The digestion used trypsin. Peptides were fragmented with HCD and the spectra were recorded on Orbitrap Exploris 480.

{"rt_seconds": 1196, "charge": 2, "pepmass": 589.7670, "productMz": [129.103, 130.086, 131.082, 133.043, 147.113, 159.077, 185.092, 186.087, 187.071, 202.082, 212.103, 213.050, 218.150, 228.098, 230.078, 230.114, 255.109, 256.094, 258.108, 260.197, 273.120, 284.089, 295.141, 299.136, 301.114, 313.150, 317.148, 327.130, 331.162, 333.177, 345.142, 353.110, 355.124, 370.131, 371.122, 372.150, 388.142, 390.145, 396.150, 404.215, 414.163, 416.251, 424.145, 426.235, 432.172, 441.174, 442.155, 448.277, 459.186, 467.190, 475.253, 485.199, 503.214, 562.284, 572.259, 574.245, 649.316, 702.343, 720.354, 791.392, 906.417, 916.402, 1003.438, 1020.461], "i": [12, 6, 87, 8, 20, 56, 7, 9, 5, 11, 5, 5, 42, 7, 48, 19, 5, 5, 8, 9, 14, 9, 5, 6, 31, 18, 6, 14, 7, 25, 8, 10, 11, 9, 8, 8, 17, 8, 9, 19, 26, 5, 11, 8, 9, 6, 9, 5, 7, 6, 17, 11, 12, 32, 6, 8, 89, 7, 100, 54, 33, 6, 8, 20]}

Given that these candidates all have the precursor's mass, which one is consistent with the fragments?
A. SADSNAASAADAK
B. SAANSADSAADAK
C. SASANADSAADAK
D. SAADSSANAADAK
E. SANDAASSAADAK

Result: E, SANDAASSAADAK.

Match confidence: very strong
Labelled peaks: 129.103 [y1-H2O], 130.086 [y1-NH3], 131.082 [a2], 147.113 [y1], 159.077 [b2], 186.087 [AN internal], 187.071 [DA internal], 202.082 [ND-CO internal], 212.103 [AAS-H2O internal], 218.150 [y2], 230.078 [ND internal], 230.114 [AAS internal], 255.109 [b3-H2O], 256.094 [b3-NH3], 258.108 [DAA internal], 273.120 [b3], 301.114 [AND internal], 317.148 [AASS internal], 333.177 [y3], 345.142 [DAAS internal], 371.122 [b4-NH3], 372.150 [ANDA internal], 404.215 [y4], 441.174 [b5-H2O], 442.155 [b5-NH3], 459.186 [b5], 475.253 [y5], 562.284 [y6], 649.316 [y7], 702.343 [y8-H2O], 720.354 [y8], 791.392 [y9], 906.417 [y10], 1003.438 [y11-NH3], 1020.461 [y11]